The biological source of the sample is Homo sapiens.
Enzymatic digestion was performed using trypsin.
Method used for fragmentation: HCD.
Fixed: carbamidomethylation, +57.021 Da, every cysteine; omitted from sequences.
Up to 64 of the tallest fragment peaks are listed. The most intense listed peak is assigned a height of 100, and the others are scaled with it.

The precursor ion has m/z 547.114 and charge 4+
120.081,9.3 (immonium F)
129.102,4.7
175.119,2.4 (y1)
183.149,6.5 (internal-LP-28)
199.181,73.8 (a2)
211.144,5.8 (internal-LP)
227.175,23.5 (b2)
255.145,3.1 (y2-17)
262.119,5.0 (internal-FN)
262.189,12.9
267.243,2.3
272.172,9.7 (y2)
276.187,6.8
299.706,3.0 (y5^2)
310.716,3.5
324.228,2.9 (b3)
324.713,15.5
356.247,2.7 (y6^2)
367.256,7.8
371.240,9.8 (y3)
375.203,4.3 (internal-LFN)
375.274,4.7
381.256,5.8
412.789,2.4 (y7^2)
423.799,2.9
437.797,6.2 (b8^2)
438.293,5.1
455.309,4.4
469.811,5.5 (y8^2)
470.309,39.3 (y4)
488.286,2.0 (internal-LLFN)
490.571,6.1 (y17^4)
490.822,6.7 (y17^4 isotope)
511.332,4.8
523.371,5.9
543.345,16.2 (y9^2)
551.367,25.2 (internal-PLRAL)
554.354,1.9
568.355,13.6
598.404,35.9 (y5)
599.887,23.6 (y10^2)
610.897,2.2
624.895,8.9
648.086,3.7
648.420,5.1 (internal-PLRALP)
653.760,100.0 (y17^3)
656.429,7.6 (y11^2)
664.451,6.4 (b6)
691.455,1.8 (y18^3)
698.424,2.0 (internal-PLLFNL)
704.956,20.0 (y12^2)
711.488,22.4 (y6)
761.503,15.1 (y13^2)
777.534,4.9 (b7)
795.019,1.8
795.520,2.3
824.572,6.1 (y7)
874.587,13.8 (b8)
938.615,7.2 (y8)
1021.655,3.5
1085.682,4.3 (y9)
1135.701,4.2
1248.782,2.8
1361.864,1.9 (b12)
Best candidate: LLPLRALPLLFNLIKVVPR 99%
Mods: none; Chemical formula: C107H185N27O21; Matched intensity: 81%; Bond coverage: 16 of 18; Observed mass: 2184.427 Da